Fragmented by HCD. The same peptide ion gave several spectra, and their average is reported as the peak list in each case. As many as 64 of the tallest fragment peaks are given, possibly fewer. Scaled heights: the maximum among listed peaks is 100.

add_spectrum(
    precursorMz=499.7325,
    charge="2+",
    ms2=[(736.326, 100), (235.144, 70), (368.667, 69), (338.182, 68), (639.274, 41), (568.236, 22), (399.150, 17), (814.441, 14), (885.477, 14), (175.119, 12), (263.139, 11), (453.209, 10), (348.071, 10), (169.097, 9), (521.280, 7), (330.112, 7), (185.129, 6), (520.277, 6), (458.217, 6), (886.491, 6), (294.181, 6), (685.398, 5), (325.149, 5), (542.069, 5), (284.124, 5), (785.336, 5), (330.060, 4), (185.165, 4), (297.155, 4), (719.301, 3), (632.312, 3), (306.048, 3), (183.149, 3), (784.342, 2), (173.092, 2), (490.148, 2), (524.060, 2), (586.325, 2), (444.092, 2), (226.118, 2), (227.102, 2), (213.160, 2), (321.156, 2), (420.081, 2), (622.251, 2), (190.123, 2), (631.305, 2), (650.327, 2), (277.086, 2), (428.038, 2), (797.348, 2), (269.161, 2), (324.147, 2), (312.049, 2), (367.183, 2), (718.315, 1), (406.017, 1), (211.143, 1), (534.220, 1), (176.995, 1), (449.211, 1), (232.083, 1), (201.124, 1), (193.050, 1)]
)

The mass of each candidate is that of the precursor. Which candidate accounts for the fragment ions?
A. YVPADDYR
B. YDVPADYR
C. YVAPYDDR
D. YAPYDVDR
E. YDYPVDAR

Chosen: A (YVPADDYR). Matched b and y ions by option: 8 for A, 3 for B, 5 for C, 1 for D and 1 for E.

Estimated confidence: 99%
Peak annotations: 169.10 (internal PA), 175.12 (y1), 235.14 (a2), 263.14 (b2), 284.12 (internal PAD), 321.16 (y2-NH3), 338.18 (y2), 368.67 (y6++), 399.15 (internal PADD), 453.21 (y3), 568.24 (y4), 622.25 (y5-NH3), 639.27 (y5), 718.32 (y6-H2O), 719.30 (y6-NH3), 736.33 (y6)